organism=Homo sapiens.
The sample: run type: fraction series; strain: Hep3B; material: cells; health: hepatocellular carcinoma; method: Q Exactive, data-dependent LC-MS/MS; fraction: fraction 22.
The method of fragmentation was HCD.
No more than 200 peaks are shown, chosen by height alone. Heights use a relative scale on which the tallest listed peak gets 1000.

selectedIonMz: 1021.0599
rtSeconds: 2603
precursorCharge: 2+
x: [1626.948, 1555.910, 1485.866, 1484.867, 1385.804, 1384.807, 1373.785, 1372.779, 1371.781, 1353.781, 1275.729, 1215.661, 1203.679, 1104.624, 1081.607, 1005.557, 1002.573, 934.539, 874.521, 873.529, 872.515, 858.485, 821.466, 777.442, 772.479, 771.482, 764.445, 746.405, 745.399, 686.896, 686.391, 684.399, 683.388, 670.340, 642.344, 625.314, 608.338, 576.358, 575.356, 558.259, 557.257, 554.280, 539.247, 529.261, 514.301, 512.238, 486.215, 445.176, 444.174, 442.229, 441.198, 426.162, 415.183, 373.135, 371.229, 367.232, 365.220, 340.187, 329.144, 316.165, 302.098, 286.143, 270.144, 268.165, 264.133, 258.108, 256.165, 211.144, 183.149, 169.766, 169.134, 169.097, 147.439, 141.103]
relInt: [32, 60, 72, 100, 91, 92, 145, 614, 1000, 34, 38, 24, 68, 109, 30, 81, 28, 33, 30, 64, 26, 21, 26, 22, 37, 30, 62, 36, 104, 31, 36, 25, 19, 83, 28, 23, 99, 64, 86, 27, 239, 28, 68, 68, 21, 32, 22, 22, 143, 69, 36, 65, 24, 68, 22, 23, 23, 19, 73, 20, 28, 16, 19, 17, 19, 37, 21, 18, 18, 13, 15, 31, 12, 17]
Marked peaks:
- y6, 608.34
- y7 +H, 745.40
- y8 +L, 858.49
- y9 +F, 1005.56
- y10 +V, 1104.62
- y11 +V, 1203.68
- y13 +PA, 1371.78
- y13++, 686.39
- y14 +L, 1484.87
- y15 +A, 1555.91
- y16 +A, 1626.95
- b3 +LDG, 286.14
- b4 +E, 415.18
- b5 +A, 486.22
- b6 +A, 557.26
- b7 +L, 670.34
- y13-H2O, 1353.78
- b6-H2O, 539.25
- a6, 529.26
- a7, 642.34
- PA-CO internal, 141.10
- PA internal, 169.10
- LP-CO internal, 183.15
- LP internal, 211.14
- AAL internal, 256.17
- GEA internal, 258.11
- PAV internal, 268.17
- DGE internal, 302.10
- GEAA internal, 329.14
- PAVV internal, 367.23
- DGEA internal, 373.14
- PAVVF internal, 514.30
- b6 M+1, 558.26
- y13++ M+1, 686.90
- y7 M+1, 746.41
- y13 M+1, 1372.78
- y13 M+2, 1373.79
- y14 M+1, 1485.87
Putative peptide: LDGEAALPAVVFLHGLFGSK (99%)
Modified residues: none; Chemical formula: C96H149N23O26; Calculated monoisotopic mass: 2040.1044 Da; Precursor error: +0.4 ppm; Bond coverage: 11 of 19; Protein's organism: Homo sapiens; Precursor neutral mass: 2040.105 Da